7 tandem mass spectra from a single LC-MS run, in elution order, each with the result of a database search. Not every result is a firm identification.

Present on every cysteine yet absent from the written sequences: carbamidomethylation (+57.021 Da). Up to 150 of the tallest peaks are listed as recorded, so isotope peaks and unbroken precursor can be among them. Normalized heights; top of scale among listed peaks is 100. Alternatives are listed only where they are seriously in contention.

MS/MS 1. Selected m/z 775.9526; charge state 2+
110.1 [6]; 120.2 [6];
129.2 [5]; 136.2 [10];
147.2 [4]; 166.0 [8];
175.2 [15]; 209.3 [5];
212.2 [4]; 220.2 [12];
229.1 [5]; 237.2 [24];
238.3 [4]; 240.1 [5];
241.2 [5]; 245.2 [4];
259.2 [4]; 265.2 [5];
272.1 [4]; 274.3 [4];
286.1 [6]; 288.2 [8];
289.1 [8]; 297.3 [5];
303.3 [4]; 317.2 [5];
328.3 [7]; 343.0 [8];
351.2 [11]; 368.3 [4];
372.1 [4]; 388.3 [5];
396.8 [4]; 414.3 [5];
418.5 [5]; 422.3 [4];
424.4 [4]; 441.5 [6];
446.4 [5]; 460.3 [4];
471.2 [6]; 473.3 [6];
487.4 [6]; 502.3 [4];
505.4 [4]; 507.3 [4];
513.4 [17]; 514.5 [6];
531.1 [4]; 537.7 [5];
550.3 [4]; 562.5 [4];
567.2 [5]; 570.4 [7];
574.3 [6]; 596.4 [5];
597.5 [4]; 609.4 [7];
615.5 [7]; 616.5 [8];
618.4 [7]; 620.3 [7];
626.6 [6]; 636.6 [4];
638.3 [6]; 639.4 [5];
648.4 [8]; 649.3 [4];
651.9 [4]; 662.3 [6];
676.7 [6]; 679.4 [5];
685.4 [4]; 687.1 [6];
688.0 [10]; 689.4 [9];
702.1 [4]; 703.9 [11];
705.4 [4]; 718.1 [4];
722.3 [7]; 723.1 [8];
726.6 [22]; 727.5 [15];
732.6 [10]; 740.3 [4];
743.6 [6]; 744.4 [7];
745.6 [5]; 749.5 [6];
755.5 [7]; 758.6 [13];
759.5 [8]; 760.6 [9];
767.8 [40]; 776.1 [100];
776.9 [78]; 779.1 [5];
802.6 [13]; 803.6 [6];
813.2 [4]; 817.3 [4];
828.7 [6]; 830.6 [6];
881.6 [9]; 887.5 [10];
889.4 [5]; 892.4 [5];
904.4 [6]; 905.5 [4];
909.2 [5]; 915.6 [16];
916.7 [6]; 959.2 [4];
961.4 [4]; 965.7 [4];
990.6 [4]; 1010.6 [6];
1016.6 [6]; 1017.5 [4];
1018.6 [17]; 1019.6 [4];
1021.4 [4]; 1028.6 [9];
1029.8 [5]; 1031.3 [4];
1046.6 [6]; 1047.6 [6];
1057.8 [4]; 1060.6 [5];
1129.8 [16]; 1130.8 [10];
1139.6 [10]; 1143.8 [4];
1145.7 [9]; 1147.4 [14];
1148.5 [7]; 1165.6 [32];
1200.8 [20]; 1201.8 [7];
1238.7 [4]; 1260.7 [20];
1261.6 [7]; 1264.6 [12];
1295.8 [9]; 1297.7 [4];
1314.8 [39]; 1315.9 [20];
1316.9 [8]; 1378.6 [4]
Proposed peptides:
  VHNATLILSEGLKR (99%)
Modified residues: none
Bonds covered: 11 of 13
From protein: Glycine dehydrogenase (decarboxylating), mitochondrial (GLDC, P23378)
Position in protein: 411-424
Peak labels: {"110.1": "H immonium", "175.2": "y1", "209.3": "a2", "237.2": "b2", "303.3": "y2", "351.2": "b3", "422.3": "b4", "473.3": "y4", "618.4": "b6-H2O", "689.4": "y6", "726.6": "y13(2+)", "749.5": "b7", "767.8": "parent-NH3(2+)", "802.6": "y7", "803.6": "y7 iso1", "915.6": "y8", "916.7": "y8 iso1", "1028.6": "y9", "1129.8": "y10", "1130.8": "y10 iso1", "1200.8": "y11", "1201.8": "y11 iso1", "1314.8": "y12", "1315.9": "y12 iso1"}

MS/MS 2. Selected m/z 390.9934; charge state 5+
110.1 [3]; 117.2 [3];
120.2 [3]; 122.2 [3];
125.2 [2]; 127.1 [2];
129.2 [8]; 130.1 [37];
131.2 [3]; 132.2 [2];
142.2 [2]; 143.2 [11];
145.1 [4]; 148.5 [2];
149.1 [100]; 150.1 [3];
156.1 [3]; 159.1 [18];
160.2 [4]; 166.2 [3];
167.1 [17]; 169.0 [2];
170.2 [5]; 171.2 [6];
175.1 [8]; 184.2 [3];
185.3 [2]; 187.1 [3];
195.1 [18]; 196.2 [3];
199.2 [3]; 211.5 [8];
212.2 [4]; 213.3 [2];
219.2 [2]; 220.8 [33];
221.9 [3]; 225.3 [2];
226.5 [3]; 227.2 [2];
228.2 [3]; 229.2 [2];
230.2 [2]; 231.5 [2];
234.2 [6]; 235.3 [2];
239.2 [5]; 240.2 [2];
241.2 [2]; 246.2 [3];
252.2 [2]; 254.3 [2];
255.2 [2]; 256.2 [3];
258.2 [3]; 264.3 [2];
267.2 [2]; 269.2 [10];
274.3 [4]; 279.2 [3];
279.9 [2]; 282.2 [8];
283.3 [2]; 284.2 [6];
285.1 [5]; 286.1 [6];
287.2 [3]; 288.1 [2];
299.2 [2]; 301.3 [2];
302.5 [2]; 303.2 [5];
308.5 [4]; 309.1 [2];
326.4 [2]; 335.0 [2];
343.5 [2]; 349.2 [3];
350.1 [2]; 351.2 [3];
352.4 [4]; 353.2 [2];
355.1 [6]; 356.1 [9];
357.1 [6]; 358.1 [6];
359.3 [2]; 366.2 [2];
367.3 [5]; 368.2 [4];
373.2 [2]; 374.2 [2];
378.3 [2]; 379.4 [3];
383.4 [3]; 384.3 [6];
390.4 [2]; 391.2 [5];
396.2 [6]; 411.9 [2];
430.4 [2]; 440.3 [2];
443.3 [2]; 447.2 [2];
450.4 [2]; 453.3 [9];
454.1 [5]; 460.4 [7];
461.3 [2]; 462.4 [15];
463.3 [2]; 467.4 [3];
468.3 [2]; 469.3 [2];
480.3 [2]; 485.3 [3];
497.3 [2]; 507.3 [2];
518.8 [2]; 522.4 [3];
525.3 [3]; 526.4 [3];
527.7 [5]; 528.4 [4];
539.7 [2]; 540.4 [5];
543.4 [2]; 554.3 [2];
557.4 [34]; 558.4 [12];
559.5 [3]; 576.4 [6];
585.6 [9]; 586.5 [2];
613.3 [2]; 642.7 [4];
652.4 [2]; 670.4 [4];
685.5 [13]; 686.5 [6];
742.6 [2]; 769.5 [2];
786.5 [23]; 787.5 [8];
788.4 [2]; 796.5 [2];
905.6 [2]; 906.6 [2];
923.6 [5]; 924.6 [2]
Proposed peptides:
  HGSWGSGLDMHTKPWVR (99%)
Modified residues: none
Bonds covered: 11 of 16
From protein: Betaine--homocysteine S-methyltransferase 1 (BHMT, Q93088)
Position in protein: 328-344
Peak labels: {"159.1": "W immonium", "167.1": "a2", "175.1": "y1", "195.1": "b2", "274.3": "y2", "282.2": "b3", "460.4": "y3", "461.3": "y3 iso1", "462.4": "y7(2+)", "525.3": "b5", "557.4": "y4", "558.4": "y4 iso1", "585.6": "y9(2+)", "685.5": "y5", "686.5": "y5 iso1", "786.5": "y6", "787.5": "y6 iso1", "923.6": "y7", "924.6": "y7 iso1"}

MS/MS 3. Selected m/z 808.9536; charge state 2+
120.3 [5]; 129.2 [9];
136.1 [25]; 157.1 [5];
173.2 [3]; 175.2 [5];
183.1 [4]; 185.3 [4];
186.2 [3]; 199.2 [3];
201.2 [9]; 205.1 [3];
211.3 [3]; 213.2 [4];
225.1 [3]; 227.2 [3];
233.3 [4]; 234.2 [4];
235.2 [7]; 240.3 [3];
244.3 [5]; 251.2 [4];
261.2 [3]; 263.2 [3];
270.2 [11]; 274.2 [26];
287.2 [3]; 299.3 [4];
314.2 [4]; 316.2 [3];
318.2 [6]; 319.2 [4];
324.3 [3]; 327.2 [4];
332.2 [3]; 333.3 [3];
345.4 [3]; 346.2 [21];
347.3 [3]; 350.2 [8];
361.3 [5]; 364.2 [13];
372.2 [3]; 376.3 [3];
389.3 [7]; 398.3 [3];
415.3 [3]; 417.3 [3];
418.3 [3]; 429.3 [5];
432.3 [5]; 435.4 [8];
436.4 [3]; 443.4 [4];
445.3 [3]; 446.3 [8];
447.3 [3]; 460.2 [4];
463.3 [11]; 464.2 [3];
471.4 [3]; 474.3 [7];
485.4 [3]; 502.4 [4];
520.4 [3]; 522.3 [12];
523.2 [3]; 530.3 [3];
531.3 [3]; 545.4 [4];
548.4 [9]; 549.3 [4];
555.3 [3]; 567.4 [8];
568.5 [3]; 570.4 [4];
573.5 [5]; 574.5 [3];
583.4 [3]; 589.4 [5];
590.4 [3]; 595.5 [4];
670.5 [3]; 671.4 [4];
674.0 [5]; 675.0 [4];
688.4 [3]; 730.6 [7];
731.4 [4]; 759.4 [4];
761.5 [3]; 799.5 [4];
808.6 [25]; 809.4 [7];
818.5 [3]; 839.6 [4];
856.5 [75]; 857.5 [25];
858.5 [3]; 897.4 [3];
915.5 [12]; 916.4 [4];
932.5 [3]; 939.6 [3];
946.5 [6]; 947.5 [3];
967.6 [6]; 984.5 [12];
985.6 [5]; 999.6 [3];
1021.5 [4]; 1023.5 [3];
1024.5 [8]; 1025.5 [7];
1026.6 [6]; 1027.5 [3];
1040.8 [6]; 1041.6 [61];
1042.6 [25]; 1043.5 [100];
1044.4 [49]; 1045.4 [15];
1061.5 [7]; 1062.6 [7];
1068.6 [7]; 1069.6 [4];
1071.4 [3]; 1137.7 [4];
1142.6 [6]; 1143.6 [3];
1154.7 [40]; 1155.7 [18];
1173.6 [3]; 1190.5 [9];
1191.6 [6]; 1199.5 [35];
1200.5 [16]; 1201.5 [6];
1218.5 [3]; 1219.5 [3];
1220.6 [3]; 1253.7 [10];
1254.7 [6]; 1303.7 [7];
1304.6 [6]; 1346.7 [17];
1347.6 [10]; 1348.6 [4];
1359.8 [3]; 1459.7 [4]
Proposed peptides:
  LSYVLGQPGLSLDVR (99%)
Modified residues: none
Bonds covered: 13 of 14
From protein: 60 kDa lysophospholipase (ASPG, Q86U10)
Position in protein: 334-348
Peak labels: {"136.1": "Y immonium", "157.1": "y1-H2O", "173.2": "a2", "175.2": "y1", "183.1": "b2-H2O", "201.2": "b2", "274.2": "y2", "346.2": "b3-H2O", "364.2": "b3", "372.2": "y3-NH3", "389.3": "y3", "435.4": "a4", "445.3": "b4-H2O", "463.3": "b4", "464.2": "b4 iso1", "502.4": "y4", "548.4": "a5", "589.4": "y5", "590.4": "y5 iso1", "759.4": "y7", "761.5": "b7", "856.5": "y8", "857.5": "y8 iso1", "915.5": "b9", "916.4": "b9 iso1", "967.6": "y9-NH3", "984.5": "y9", "985.6": "y9 iso1", "1023.5": "y10-H2O", "1024.5": "y10-NH3", "1041.6": "y10", "1042.6": "y10 iso1", "1137.7": "y11-NH3", "1154.7": "y11", "1155.7": "y11 iso1", "1253.7": "y12", "1254.7": "y12 iso1"}

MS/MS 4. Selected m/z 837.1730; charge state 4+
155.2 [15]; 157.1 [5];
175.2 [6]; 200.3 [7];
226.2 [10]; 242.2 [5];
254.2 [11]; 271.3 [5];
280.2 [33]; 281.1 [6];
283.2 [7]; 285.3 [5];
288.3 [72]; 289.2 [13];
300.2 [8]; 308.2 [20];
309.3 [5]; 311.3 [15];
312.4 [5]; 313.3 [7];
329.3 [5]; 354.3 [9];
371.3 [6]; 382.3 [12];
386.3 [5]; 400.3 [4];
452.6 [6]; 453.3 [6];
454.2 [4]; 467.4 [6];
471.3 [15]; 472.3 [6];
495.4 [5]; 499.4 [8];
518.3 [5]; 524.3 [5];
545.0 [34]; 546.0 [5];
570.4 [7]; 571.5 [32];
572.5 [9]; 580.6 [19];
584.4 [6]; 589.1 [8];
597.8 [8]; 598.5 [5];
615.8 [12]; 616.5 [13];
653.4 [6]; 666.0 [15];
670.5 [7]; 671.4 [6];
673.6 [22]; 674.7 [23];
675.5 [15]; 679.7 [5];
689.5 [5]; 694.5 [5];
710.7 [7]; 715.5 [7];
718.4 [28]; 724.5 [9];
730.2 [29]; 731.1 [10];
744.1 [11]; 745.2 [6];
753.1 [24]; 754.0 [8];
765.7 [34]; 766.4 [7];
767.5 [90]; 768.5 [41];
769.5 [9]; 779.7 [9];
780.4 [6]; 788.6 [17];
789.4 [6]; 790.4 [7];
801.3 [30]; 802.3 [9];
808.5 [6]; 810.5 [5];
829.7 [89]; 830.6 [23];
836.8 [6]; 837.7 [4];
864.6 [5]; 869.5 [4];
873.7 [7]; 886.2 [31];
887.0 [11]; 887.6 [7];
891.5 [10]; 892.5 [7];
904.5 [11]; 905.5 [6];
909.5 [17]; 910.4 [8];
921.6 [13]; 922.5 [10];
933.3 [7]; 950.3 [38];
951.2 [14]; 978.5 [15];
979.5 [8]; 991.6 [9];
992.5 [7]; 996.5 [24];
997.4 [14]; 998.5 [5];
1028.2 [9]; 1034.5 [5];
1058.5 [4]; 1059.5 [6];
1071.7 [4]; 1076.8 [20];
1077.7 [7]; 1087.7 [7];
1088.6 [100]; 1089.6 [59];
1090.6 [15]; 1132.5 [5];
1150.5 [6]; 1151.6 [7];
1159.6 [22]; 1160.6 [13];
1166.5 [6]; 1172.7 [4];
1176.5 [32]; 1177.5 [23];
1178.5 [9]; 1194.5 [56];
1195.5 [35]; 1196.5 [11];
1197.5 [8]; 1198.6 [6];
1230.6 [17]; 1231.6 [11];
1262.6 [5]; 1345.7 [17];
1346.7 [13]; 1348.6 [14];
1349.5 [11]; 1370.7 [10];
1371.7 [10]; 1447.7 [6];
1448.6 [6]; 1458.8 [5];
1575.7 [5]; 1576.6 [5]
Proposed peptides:
  CFYLSHTSPTPGVGALGAALDAAPSHPVPADLR (99%)
Modified residues: only the fixed ones
Bonds covered: 26 of 32
From protein: Long-chain fatty acid transport protein 5 (SLC27A5, Q9Y2P5)
Position in protein: 249-281
Peak labels: {"157.1": "y1-H2O", "175.2": "y1", "280.2": "a2", "288.3": "y2", "308.2": "b2", "386.3": "y3-NH3", "471.3": "b3", "472.3": "b3 iso1", "545.0": "y10(2+)", "571.5": "y5", "572.5": "y5 iso1", "580.6": "y11(2+)", "584.4": "b4", "597.8": "b10(2+)", "670.5": "y6", "673.6": "y13(2+)", "718.4": "y23(3+)", "724.5": "b13(2+)", "730.2": "y14(2+)", "753.1": "b14(2+)", "765.7": "y15(2+)", "767.5": "y7", "768.5": "y7 iso1", "788.6": "b15(2+)", "790.4": "b6-H2O", "801.3": "y16(2+)", "808.5": "b6", "829.7": "y17(2+)", "886.2": "y18(2+)", "891.5": "b7-H2O", "892.5": "b7-H2O iso1", "904.5": "y8", "905.5": "y8 iso1", "921.6": "y19(2+) or y29(3+)", "950.3": "y20(2+)", "978.5": "b8-H2O", "979.5": "b8-H2O iso1", "991.6": "y9", "992.5": "y9 iso1", "996.5": "b8", "997.4": "b8 iso1", "1028.2": "y22(2+)", "1058.5": "b21(2+)", "1076.8": "y23(2+)", "1088.6": "y10", "1089.6": "y10 iso1", "1159.6": "y11", "1160.6": "y11 iso1", "1176.5": "b10-H2O", "1177.5": "b10-H2O iso1", "1194.5": "b10", "1195.5": "b10 iso1", "1230.6": "y12", "1231.6": "y12 iso1", "1345.7": "y13", "1346.7": "y13 iso1", "1348.6": "b12", "1349.5": "b12 iso1", "1447.7": "b13", "1448.6": "b13 iso1", "1458.8": "y14", "1575.7": "b15", "1576.6": "b15 iso1"}

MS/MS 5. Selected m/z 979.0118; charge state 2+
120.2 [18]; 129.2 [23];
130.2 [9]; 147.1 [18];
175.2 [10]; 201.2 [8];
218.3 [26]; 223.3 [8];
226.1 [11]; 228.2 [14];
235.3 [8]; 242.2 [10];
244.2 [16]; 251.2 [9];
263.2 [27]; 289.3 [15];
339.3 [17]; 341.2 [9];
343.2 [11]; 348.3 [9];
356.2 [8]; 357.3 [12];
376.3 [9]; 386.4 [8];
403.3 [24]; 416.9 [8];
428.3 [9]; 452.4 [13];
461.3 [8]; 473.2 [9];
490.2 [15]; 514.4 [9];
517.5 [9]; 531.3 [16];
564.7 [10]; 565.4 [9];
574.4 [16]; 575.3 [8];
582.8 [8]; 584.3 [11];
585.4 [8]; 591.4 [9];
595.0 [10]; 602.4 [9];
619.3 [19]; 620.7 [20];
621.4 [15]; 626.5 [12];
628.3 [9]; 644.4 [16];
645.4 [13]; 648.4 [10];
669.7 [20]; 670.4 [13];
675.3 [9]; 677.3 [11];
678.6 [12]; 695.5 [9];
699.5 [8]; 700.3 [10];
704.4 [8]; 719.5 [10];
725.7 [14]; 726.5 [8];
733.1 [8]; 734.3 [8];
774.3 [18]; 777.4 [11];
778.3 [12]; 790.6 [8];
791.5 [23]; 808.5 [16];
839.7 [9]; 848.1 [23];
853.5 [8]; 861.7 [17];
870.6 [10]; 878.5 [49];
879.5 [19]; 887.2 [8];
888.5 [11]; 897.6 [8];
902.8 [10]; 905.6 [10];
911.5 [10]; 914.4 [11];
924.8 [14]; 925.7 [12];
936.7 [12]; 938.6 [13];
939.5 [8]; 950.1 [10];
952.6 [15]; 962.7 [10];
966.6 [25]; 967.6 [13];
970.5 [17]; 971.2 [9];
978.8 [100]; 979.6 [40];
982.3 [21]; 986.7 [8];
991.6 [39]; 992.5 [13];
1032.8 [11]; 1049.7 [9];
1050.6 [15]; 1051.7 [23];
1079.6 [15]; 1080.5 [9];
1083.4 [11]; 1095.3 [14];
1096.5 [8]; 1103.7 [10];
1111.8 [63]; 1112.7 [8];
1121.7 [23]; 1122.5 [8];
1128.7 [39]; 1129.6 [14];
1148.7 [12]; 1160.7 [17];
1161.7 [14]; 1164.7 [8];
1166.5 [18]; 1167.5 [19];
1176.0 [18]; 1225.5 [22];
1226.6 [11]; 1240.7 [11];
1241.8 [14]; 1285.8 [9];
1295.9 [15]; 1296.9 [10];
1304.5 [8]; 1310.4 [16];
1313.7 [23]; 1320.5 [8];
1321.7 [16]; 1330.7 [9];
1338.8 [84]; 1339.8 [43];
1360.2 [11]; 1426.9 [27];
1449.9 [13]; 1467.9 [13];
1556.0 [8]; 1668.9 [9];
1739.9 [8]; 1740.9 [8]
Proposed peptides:
  FDLNEPLHLSFLQNAAK (99%)
Modified residues: none
Bonds covered: 15 of 16
From protein: Ubiquitin-like modifier-activating enzyme 6 (UBA6, A0AVT1)
Position in protein: 747-763
Peak labels: {"129.2": "y1-H2O", "147.1": "y1", "201.2": "y2-NH3", "218.3": "y2", "235.3": "a2", "263.2": "b2", "289.3": "y3", "348.3": "a3", "376.3": "b3", "403.3": "y4", "473.2": "b4-NH3", "490.2": "b4", "531.3": "y5", "602.4": "b5-NH3", "619.3": "b5", "621.4": "y11(2+)", "626.5": "y6-H2O", "644.4": "y6", "791.5": "y7", "848.1": "y15(2+)", "878.5": "y8", "879.5": "y8 iso1", "966.6": "b8", "967.6": "b8 iso1", "991.6": "y9", "992.5": "y9 iso1", "1079.6": "b9", "1080.5": "b9 iso1", "1128.7": "y10", "1129.6": "y10 iso1", "1241.8": "y11", "1313.7": "b11", "1338.8": "y12", "1339.8": "y12 iso1", "1426.9": "b12", "1467.9": "y13", "1668.9": "b14", "1739.9": "b15", "1740.9": "b15 iso1"}

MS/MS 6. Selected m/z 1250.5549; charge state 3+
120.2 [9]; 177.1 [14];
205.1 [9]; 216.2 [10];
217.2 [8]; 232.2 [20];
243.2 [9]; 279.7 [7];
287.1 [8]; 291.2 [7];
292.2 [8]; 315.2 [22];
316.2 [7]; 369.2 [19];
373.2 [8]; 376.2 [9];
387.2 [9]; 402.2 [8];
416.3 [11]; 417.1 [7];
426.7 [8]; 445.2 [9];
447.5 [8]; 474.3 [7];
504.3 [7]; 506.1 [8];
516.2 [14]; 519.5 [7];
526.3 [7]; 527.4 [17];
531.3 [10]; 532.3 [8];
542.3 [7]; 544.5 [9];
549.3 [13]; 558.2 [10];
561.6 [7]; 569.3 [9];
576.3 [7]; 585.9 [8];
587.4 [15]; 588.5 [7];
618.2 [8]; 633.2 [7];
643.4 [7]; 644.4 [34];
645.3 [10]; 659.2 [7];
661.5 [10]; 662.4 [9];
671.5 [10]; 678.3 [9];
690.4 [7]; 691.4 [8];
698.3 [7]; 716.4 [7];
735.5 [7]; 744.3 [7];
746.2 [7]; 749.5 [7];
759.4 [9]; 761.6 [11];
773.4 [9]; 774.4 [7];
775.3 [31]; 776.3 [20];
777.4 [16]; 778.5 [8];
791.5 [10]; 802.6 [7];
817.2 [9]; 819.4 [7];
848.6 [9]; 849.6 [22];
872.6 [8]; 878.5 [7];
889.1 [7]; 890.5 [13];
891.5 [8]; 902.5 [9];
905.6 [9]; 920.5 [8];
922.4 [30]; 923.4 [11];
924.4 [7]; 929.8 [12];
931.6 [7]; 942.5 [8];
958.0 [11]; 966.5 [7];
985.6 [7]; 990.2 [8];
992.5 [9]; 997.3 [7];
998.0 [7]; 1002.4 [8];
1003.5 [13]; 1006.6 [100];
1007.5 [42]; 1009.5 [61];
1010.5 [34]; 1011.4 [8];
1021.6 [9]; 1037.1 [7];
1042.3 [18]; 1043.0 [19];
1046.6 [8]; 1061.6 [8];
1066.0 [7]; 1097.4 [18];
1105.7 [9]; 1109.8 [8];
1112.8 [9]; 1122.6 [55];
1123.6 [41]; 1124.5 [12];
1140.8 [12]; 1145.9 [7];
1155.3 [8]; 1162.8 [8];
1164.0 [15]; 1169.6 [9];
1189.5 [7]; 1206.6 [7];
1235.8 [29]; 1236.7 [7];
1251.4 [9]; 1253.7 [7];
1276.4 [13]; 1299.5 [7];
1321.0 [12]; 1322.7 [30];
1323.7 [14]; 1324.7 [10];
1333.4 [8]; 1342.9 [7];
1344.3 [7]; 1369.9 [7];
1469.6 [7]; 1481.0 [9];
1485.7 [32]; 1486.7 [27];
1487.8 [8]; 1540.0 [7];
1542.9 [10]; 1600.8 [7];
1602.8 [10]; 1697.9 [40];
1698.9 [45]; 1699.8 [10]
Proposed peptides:
  GFSQEELETCMINQAPGCPDYSILSFMGAFHGR (99%)
Modified residues: only the fixed ones
Bonds covered: 23 of 32
From protein: 4-aminobutyrate aminotransferase, mitochondrial (ABAT, P80404)
Position in protein: 188-220
Peak labels: {"120.2": "F immonium", "177.1": "a2", "205.1": "b2", "232.2": "y2", "292.2": "b3", "369.2": "y3", "402.2": "b4-H2O", "516.2": "y4", "531.3": "b5-H2O", "549.3": "b5", "569.3": "y5-H2O", "587.4": "y5", "588.5": "y5 iso1", "644.4": "y6", "645.3": "y6 iso1", "678.3": "b6", "773.4": "b7-H2O", "775.3": "y7", "776.3": "y7 iso1", "791.5": "b7", "849.6": "y15(2+)", "920.5": "b8 or y16-H2O(2+)", "922.4": "y8", "923.4": "y8 iso1", "958.0": "y17(2+)", "992.5": "y9-NH3", "1003.5": "b9-H2O", "1006.6": "y18(2+)", "1009.5": "y9", "1010.5": "y9 iso1", "1021.6": "b9", "1042.3": "y19(2+)", "1122.6": "y10", "1123.6": "y10 iso1", "1235.8": "y11", "1236.7": "y11 iso1", "1322.7": "y12", "1323.7": "y12 iso1", "1485.7": "y13", "1486.7": "y13 iso1", "1600.8": "y14", "1697.9": "y15", "1698.9": "y15 iso1"}

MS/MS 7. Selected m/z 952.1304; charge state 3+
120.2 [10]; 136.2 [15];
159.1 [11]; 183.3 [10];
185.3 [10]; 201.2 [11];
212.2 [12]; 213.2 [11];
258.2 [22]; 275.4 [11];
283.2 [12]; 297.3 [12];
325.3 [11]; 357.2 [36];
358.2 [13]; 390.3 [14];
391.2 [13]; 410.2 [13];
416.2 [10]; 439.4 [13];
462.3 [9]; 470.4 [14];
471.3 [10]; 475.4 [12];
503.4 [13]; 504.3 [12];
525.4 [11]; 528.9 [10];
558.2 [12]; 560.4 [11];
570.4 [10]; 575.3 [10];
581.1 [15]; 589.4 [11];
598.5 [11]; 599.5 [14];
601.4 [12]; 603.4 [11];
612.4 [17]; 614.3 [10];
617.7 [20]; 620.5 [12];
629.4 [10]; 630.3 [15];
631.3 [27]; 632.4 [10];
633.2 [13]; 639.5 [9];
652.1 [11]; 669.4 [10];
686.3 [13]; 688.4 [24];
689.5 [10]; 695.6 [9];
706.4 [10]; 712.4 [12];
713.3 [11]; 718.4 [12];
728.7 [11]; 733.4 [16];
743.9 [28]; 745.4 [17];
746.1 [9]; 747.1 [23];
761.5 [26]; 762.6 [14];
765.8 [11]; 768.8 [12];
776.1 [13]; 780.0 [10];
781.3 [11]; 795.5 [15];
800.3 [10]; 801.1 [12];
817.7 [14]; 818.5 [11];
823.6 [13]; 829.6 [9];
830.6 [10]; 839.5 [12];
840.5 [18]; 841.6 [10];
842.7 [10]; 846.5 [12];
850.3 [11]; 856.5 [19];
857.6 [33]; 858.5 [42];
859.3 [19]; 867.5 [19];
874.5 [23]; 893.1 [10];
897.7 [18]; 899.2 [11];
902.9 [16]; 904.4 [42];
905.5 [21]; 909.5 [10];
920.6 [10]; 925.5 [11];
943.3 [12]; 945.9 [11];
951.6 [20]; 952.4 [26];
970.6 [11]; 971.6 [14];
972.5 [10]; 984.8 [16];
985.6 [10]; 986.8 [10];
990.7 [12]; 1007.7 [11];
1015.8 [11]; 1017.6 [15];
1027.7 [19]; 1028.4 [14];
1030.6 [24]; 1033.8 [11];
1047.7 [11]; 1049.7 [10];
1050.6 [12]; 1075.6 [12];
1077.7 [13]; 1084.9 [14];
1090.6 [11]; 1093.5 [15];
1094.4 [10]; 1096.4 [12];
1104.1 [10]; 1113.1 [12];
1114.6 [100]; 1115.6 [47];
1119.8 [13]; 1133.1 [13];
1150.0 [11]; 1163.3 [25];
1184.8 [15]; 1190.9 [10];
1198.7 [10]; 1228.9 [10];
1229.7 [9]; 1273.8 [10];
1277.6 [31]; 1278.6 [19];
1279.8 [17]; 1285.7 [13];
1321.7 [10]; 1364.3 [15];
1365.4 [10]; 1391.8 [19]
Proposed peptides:
  QEFGWLIPMQLM[Oxidation]SYPLSEGQLDQK (55%)
  QEFGWLIPM[Oxidation]QLMSYPLSEGQLDQK (45%)
From protein: Liver carboxylesterase 1 (CES1, P23141)
Position in protein: 353-376
Peak labels (best match): {"120.2": "F immonium", "136.2": "Y immonium", "159.1": "W immonium", "258.2": "b2 or y2-NH3", "275.4": "y2", "390.3": "y3", "462.3": "b4", "503.4": "y4", "631.3": "y5", "632.4": "y5 iso1", "688.4": "y6", "689.5": "y6 iso1", "746.1": "b12(2+)", "761.5": "b6", "762.6": "b6 iso1", "857.6": "b7-NH3", "874.5": "b7", "904.4": "y8", "905.5": "y8 iso1", "971.6": "b8", "972.5": "b8 iso1", "1017.6": "y9", "1047.7": "y18(2+)", "1114.6": "y10", "1115.6": "y10 iso1", "1277.6": "y11", "1278.6": "y11 iso1"}

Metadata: The sample was prepared from Homo sapiens. Tissue lysed in T-PER, FASP tryptic digestion, high-pH reversed-phase tip fractionation into 6 fractions; nanoLC (C18, 78 min gradient) on Orbitrap Fusion, label-free DDA with HCD and ion-trap MS2. For digestion, trypsin was used. Fragment spectra were generated by HCD and measured on Orbitrap Fusion. Fragment tolerance: 0.5 m/z.